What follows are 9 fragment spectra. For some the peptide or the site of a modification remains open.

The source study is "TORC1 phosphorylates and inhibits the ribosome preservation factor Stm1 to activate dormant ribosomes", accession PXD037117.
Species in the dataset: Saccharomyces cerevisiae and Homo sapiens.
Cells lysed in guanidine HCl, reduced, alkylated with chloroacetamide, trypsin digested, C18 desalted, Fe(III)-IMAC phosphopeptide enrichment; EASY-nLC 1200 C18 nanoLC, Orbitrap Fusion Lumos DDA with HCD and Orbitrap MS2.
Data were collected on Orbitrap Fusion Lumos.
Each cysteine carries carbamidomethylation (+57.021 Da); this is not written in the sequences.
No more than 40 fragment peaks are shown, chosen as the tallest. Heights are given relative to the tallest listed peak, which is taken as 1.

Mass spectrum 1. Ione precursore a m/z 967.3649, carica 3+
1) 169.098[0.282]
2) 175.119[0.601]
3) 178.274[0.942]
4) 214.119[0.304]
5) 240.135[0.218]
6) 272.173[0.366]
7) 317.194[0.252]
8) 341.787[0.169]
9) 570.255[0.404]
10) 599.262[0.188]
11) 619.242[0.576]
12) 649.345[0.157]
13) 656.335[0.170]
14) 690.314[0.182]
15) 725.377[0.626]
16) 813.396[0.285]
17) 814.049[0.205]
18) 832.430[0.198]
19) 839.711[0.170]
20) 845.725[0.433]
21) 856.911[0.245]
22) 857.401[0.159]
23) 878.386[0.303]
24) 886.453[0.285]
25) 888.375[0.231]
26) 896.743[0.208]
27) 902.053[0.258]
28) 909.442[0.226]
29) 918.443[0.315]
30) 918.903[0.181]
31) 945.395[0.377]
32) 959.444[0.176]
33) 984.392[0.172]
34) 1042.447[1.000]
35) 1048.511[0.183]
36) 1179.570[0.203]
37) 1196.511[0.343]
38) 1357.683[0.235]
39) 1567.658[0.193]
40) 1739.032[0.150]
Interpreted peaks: no assignments
Suggested sequence: no confident match

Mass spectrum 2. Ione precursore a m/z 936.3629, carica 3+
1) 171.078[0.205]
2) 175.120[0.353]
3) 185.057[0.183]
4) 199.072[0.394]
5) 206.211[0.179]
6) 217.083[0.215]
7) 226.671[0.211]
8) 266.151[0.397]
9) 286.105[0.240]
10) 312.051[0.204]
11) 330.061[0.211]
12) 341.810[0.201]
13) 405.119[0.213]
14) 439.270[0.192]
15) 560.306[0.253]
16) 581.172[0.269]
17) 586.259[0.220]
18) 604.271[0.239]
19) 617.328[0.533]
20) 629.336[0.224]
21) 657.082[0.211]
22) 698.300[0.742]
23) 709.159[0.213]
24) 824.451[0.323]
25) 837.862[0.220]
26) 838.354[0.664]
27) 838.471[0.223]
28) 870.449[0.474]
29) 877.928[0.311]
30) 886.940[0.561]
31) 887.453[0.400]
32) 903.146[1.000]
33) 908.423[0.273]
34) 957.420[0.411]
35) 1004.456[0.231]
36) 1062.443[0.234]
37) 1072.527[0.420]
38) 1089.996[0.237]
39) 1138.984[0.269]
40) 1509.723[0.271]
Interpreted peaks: no assignments
Suggested sequence: unknown

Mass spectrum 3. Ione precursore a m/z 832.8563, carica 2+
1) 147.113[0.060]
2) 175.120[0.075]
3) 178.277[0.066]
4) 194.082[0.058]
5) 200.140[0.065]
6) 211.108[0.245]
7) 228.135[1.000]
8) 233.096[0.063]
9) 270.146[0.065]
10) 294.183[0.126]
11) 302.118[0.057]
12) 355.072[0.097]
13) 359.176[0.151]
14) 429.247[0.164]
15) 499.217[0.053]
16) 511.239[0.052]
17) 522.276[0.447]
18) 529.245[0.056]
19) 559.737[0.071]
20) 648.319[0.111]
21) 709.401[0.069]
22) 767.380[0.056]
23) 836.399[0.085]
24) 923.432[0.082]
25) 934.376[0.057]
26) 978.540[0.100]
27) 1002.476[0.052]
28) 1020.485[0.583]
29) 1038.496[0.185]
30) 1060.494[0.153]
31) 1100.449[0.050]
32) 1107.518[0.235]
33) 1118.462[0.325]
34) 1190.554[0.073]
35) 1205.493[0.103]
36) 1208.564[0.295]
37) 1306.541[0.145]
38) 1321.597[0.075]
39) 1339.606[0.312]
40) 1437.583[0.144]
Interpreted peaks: y1 = 147.113; y2 = 294.183; y4 = 522.276; y8 = 934.376; y10 = 1118.462; y10^2 = 559.737; y11 = 1205.493; y12 = 1306.541; y13 = 1437.583; b2 = 228.135; b3 = 359.176; y6-H3PO4 = 648.319; y8-H3PO4 = 836.399; y9-H3PO4 = 923.432; y10-H3PO4 = 1020.485; y10-H2O = 1100.449; y11-H3PO4 = 1107.518; y12-H3PO4 = 1208.564; y13-H3PO4 = 1339.606; b2-NH3 = 211.108; b5-H2O = 529.245; a2 = 200.140; int(MT) = 233.096
Suggested sequence: VQMTSPSSTGS(+79.97)PMFK
Confidence: low
Runners-up: VQMTSPSS(+79.97)TGSPMFK (low)
The peaks do not settle the modification site.

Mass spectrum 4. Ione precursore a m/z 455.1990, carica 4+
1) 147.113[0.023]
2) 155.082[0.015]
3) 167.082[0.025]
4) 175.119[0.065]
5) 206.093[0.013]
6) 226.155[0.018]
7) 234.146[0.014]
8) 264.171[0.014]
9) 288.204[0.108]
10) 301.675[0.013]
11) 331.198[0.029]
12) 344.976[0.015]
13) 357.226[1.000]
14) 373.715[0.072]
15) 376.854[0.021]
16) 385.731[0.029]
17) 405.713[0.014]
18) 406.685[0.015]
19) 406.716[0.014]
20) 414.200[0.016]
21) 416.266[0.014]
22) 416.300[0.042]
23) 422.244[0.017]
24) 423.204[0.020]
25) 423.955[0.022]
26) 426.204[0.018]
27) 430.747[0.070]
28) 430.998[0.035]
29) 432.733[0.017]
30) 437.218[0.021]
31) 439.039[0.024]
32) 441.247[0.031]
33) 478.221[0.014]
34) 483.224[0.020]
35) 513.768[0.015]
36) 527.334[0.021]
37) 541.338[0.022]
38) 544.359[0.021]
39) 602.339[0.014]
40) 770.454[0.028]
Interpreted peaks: no assignments
Suggested sequence: unknown

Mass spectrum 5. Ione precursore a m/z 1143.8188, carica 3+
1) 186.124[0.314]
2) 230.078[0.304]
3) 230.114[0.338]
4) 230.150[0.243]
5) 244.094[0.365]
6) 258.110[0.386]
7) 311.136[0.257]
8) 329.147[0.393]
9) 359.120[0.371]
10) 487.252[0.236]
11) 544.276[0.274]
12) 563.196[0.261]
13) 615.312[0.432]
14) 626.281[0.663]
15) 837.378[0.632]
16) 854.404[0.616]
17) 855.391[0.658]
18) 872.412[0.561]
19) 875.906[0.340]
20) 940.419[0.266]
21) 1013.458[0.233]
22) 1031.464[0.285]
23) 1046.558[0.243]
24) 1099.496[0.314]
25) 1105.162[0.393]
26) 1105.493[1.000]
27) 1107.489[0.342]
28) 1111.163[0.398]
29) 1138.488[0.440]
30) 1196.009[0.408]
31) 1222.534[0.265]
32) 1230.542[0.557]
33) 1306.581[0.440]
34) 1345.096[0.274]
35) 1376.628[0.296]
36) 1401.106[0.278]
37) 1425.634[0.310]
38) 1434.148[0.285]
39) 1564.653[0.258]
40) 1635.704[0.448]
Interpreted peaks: no assignments
Suggested sequence: unassigned

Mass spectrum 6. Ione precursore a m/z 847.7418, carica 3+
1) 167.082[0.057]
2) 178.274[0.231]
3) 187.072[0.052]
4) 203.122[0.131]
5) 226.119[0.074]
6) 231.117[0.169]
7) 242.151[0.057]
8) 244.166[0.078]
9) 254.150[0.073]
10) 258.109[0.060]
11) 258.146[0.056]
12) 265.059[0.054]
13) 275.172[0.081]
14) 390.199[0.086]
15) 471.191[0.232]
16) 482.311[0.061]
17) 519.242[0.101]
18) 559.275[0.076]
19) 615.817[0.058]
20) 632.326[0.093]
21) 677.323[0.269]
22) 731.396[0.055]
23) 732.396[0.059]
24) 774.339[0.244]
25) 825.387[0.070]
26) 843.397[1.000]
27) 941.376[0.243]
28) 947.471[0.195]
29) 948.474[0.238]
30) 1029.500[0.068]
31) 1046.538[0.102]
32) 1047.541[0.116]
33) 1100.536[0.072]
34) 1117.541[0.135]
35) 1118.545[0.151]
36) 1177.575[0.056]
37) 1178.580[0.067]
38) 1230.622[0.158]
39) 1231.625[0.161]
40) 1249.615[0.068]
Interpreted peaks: no assignments
Suggested sequence: none found

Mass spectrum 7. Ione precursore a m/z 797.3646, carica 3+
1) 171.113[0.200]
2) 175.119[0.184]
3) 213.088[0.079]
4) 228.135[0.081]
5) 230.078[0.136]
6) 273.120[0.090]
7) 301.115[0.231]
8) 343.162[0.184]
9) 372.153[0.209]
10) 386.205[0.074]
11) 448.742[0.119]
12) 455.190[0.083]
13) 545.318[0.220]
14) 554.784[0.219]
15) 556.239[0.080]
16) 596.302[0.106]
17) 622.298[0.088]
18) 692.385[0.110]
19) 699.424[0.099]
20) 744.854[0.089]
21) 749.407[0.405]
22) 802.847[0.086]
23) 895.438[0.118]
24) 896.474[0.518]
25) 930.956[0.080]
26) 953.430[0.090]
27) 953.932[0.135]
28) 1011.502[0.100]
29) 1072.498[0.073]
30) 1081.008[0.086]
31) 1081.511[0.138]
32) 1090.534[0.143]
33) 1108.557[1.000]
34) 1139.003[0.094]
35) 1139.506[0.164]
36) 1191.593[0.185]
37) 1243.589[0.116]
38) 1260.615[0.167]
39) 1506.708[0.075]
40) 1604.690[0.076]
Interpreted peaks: y1 = 175.119; y5 = 545.318; y6 = 692.385; y7 = 749.407; y8 = 896.474; y8^2 = 448.742; y9 = 1011.502; y10 = 1108.557; y10^2 = 554.784; y14 = 1604.690; y14^2 = 802.847; y17^2 = 953.430; y22^2 = 1139.003; b2 = 171.113; b3 = 228.135; b4 = 343.162; y11-H3PO4 = 1191.593; y11-H3PO4^2 = 596.302; y14-H3PO4 = 1506.708; int(PD) = 213.088; int(GGD) = 230.078; int(GGDA) = 301.115; y17^2 iso1 = 953.932; y22^2 iso1 = 1139.506
Suggested sequence: IGGDAATTVNNST(+79.97)PDFGFGGQKR
Confidence: fairly high
Runners-up: none in contention

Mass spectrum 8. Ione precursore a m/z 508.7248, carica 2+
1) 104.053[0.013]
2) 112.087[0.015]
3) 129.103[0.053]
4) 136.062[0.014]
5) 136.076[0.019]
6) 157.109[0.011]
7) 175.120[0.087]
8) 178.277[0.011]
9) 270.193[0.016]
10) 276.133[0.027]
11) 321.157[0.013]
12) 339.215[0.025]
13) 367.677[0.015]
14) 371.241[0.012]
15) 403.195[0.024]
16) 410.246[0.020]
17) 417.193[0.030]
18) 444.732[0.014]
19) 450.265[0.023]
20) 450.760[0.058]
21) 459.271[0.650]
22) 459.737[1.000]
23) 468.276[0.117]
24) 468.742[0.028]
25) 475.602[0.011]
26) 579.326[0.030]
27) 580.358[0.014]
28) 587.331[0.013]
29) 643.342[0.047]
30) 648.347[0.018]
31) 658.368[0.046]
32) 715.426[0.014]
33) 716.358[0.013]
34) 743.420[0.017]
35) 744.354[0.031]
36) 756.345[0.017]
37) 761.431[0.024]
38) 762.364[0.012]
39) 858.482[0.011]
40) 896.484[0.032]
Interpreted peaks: no assignments
Suggested sequence: no confident match

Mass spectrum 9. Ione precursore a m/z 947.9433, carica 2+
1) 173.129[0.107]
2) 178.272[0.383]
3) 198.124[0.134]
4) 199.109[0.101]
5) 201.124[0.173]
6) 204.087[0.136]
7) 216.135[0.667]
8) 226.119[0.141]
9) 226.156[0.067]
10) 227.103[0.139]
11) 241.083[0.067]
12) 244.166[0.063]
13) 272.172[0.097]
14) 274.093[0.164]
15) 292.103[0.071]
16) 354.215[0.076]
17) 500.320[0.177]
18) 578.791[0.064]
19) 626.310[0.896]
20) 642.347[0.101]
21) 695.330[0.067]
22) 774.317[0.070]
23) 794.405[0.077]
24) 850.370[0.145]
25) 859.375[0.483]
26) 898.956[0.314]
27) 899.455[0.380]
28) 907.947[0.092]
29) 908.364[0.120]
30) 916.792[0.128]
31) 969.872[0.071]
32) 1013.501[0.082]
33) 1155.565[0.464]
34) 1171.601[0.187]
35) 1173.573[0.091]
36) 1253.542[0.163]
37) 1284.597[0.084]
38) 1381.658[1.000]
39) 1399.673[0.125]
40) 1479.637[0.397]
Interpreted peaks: y2 = 272.172; y5 = 626.310; y10 = 1253.542; y12 = 1479.637; b2 = 201.124; b6 = 642.347; y6-H3PO4 = 695.330; y7-H3PO4 = 794.405; y10-H3PO4 = 1155.565; y11-H3PO4 = 1284.597; y12-H3PO4 = 1381.658; b11-H3PO4 = 1171.601; a2 = 173.129; p-H3PO4^2 = 898.956; int(SK-H2O) = 198.124; int(PT) = 199.109; int(SK) = 216.135; int(KP) = 226.156; int(PE) = 227.103; p-H3PO4^2 iso1 = 899.455
Suggested sequence: SLSKPEPTYVS(+79.97)PPCPR
Confidence: high
Runners-up: none in contention